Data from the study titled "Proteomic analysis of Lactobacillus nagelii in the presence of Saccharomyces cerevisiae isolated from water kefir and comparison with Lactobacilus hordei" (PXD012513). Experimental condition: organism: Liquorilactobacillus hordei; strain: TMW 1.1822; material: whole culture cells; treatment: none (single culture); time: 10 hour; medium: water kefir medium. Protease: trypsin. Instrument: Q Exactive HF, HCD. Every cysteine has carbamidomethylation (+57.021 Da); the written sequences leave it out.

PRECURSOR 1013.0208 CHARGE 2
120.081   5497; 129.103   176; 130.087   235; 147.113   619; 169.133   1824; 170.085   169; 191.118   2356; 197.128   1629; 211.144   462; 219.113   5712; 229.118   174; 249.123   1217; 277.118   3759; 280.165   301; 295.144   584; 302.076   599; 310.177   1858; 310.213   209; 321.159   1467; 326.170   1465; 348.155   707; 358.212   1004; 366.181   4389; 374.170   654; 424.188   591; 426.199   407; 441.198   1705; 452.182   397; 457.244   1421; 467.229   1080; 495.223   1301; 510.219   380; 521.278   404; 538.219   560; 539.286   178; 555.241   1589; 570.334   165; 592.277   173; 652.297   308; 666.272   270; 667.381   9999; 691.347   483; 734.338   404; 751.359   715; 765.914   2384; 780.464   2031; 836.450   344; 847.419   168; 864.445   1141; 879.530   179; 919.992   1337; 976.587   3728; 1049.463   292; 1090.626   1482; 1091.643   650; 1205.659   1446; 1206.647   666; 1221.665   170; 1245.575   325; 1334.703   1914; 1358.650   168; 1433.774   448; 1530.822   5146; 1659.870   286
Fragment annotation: 147.113 y1 +K, 310.177 y2 +Y, 457.244 y3 +F, 570.334 y4 +L, 667.381 y5 +P, 780.464 y6 +L, 879.530 y7 +V, 976.587 y8 +P, 1090.626 y9 +N, 1205.659 y10 +D, 1334.703 y11 +E, 1433.774 y12 +V, 1530.822 y13 +P, 765.914 y13^2+, 1659.870 y14 +E, 219.113 b2 +AF, 366.181 b3 +F, 495.223 b4 +E, 592.277 b5 +P, 691.347 b6 +V, 1049.463 b9 +EDN, 1245.575 b11 +PV, 129.103 y1-18, 130.087 y1-17, 191.118 a2, 467.229 a4, 169.133 internal-PV-28, 197.128 internal-PV, 211.144 internal-LP, 229.118 internal-VE, 249.123 internal-FE-28, 277.118 internal-FE, 295.144 internal-FF, 310.213 internal-PVL, 326.170 internal-EPV, 358.212 internal-PLF, 374.170 internal-FEP, 424.188 internal-FFE, 426.199 internal-DNPV, 441.198 internal-PVED, 521.278 internal-PLFY, 555.241 internal-PVEDN, 652.297 internal-PVEDNP, 120.081 Imm-F
Likeliest peptide: AFFEPVEDNPVLPLFYK (confidence 0.99)
Formula: C100H141N19O26 | Theoretical neutral mass: 2024.0295 Da | Explained intensity: 87% | Cleavages seen: 15 of 16 | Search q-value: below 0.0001 | Observed mass: 2024.027 Da